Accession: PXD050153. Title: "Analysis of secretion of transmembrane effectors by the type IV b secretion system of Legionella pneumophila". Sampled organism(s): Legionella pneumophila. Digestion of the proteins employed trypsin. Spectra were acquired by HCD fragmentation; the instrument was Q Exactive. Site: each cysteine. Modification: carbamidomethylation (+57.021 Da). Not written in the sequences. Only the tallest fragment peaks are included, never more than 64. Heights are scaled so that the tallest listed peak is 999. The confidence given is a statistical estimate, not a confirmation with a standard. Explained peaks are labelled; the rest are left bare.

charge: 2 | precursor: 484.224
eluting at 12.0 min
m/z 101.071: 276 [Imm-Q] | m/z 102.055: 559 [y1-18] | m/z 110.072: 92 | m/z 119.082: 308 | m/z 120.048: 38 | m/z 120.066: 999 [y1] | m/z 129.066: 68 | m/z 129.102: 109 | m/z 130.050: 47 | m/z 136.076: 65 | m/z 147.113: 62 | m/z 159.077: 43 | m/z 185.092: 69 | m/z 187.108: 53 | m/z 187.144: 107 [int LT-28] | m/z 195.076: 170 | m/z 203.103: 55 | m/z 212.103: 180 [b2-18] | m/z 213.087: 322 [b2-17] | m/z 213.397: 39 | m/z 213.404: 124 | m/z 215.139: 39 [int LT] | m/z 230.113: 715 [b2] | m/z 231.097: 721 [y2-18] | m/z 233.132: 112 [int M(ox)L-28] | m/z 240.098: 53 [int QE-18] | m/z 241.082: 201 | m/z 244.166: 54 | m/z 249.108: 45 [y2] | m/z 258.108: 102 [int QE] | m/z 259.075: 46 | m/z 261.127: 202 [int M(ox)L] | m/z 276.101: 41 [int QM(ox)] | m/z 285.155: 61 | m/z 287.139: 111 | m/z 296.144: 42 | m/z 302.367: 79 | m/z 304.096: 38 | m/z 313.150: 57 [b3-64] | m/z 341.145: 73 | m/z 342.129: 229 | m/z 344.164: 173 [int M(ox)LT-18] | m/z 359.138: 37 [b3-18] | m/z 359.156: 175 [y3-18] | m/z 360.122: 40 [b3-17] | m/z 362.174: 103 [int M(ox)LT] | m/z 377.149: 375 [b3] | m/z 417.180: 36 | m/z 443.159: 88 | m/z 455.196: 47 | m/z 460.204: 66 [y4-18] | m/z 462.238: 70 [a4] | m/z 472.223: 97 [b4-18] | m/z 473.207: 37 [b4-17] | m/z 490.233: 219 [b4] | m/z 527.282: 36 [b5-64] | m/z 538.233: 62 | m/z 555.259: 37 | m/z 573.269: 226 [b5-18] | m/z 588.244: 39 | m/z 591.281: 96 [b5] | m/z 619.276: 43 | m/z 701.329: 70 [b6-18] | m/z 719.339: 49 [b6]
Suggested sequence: TQM(ox)LTQET - 99%
PTMs: oxidation on M3; Formula: C38H66N10O17S; Theoretical neutral mass: 966.4328 Da; Intensity explained: 71%; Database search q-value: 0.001; Precursor neutral mass: 966.433 Da; Residues whose order the peaks leave open: T1-Q2